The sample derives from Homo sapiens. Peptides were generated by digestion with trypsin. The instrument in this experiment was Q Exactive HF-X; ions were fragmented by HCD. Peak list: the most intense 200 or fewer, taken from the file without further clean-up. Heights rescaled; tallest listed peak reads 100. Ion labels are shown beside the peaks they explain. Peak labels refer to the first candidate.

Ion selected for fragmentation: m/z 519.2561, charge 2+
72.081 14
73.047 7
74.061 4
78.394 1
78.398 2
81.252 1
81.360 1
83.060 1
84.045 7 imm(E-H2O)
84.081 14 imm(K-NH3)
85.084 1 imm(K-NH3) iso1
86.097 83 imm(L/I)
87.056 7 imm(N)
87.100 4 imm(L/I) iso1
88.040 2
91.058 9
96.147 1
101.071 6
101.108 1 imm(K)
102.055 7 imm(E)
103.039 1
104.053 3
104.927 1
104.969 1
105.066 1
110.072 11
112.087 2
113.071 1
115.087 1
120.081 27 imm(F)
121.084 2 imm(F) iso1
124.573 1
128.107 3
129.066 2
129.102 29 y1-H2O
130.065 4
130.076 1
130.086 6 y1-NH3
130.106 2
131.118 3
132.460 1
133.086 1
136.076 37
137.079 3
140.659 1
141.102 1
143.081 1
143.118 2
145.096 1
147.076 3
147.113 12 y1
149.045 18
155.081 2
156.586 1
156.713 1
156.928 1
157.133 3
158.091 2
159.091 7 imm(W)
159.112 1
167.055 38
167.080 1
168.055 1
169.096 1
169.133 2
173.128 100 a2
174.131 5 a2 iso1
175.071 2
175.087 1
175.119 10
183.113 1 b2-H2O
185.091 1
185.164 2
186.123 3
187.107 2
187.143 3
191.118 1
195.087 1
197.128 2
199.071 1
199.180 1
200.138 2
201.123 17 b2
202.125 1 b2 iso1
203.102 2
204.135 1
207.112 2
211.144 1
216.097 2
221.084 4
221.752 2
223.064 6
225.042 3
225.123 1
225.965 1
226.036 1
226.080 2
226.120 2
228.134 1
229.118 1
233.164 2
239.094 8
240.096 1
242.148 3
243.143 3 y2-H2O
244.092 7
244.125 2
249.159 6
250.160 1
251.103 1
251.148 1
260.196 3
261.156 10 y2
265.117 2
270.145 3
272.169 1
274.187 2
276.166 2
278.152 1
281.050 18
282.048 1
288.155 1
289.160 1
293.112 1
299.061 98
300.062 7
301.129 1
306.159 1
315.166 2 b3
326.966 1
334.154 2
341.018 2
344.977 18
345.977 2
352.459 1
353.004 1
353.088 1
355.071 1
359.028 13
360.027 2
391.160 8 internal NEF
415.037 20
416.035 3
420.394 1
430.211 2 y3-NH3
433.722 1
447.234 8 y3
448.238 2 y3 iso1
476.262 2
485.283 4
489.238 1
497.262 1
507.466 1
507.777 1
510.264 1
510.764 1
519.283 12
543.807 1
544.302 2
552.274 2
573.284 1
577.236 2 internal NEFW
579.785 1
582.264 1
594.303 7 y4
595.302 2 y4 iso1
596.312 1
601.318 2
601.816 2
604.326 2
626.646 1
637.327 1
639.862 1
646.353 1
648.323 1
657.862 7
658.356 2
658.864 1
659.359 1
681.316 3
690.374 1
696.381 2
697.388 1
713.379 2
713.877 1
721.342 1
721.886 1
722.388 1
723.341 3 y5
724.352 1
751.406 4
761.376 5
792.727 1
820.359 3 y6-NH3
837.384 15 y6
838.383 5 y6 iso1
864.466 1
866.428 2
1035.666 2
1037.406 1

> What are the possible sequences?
{"SINEFWNK": "high, 99%"}

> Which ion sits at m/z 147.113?
The ion y1 gives the peak at m/z 147.113; it corresponds to the last residue (K), charge 1+.

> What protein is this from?
Kinetochore protein Spc25 (SPC25, Q9HBM1), residues 12 to 19.

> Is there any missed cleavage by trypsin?
None.

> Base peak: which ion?
The peak at m/z 173.128 comes from a2, that is, the first 2 residues (SI), charge 1+, minus CO.